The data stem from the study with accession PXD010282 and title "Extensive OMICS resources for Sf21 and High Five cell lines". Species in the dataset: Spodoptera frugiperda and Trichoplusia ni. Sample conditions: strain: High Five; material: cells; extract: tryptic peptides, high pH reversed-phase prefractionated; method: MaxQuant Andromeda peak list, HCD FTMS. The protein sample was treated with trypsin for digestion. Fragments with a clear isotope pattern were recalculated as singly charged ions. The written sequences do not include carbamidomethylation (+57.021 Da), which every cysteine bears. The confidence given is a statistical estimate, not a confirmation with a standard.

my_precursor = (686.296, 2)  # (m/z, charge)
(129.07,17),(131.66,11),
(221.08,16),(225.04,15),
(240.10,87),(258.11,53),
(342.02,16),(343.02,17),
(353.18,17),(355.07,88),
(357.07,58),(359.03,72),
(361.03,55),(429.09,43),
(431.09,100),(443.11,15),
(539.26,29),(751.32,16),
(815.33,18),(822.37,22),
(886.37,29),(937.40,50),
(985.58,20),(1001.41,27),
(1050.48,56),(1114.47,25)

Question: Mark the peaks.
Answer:
- y4, 539.26
- y6, 815.33
- y7, 886.37
- y8, 1001.41
- y9, 1114.47
- b2, 258.11
- y7-CH4SO, 822.37
- y8-CH4SO, 937.40
- y9-CH4SO, 1050.48
- b2-H2O, 240.10
- b3-H2O, 353.18

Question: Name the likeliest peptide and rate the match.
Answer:
1. EQLDAEM(ox)YNSR (secure, 99%)

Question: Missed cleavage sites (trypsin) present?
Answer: No, none.

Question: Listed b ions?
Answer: b2.

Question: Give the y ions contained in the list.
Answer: y4, y6, y7, y8 and y9.

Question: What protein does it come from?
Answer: Uncharacterized protein LOC113502713 (LOC113502713, A0A7E5WJ53, Trichoplusia ni), residues 258 to 268.